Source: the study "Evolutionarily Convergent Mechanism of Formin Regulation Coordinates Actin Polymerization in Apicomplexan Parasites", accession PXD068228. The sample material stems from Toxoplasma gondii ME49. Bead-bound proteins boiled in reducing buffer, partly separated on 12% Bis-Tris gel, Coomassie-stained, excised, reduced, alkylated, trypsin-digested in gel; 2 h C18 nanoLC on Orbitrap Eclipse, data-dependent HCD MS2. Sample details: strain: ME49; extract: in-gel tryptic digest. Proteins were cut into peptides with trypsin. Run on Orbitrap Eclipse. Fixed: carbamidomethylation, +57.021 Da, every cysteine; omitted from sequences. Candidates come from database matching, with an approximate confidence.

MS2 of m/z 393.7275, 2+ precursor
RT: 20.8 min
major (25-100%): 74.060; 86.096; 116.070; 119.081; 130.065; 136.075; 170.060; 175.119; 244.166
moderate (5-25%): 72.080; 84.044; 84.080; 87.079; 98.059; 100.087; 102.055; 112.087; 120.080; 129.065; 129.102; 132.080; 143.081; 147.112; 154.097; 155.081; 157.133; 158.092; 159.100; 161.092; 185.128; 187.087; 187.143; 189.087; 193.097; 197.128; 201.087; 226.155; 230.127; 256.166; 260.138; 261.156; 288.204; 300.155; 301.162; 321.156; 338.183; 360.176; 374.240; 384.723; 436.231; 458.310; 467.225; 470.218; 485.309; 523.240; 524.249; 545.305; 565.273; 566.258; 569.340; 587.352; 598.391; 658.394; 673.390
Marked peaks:
84.04,Imm-E-H2O
86.10,Imm-L/I
102.06,Imm-E
112.09,Imm-R-NH3
158.09,y1-NH3
175.12,y1
288.20,y2
384.72,precursor-H2O(2+)
458.31,y4
569.34,y5-H2O
587.35,y5
658.39,y6
Sequence: QAEGLLR
Estimated confidence: firm, 98%
Molecular formula: C33H59N11O11; Precursor mass error: +1.1 ppm; Intensity explained: 23%; Cleavages seen: 5 of 6; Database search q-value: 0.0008; Precursor neutral mass: 785.440 Da